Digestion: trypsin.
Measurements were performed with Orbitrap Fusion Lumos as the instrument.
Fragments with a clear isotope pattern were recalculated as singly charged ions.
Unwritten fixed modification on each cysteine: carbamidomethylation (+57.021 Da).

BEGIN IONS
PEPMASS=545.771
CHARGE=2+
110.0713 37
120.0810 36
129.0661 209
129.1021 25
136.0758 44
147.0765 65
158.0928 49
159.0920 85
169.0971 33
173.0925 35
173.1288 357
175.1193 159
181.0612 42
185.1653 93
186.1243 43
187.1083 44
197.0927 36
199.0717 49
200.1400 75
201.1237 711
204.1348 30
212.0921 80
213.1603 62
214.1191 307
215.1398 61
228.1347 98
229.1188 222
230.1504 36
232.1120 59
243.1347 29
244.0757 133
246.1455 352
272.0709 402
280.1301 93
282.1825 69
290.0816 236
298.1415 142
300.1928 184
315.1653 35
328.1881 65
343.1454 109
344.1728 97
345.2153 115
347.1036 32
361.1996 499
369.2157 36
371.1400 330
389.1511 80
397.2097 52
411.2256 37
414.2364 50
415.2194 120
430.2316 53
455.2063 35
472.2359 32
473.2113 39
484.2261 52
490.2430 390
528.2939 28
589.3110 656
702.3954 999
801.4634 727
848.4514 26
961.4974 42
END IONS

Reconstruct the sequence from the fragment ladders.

Precursor: m/z 545.771; charge: 2+; neutral mass: 1089.527 Da.

In the y series, reading runs from the C-terminus and begins at water plus a proton (19.018):
y1 175.1193: +156.1015 = R
y2 361.1996: +186.0803 = W
y3 490.2430: +129.0434 = E
y4 589.3110: +99.0680 = V
y5 702.3954: +113.0844 = L/I
y6 801.4634: +99.0680 = V
y7 961.4974: +160.0340 = C(+57.02)
Delta (MH+ - last y): 129.04 = E

In the b series, reading runs from the N-terminus and begins at a proton (1.007):
b2 290.0816: +289.0743 = a gap (could be C(+57.02) + E, in either order)
b3 389.1511: +99.0695 = V

The matching sequence is ECVLVEWR, which has a calculated mass of 1089.528 Da. The ladders do not distinguish L from I.

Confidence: almost certain
Identified fragments:
175.1193 y1
361.1996 y2
490.2430 y3
589.3110 y4
702.3954 y5
801.4634 y6
961.4974 y7
290.0816 b2
389.1511 b3
158.0928 y1-NH3
344.1728 y2-NH3
472.2359 y3-H2O
473.2113 y3-NH3
272.0709 b2-H2O
371.1400 b3-H2O
484.2261 b4-H2O
185.1653 int(VL-CO)
201.1237 int(VE-CO)
213.1603 int(VL)
229.1188 int(VE)
159.0920 imm W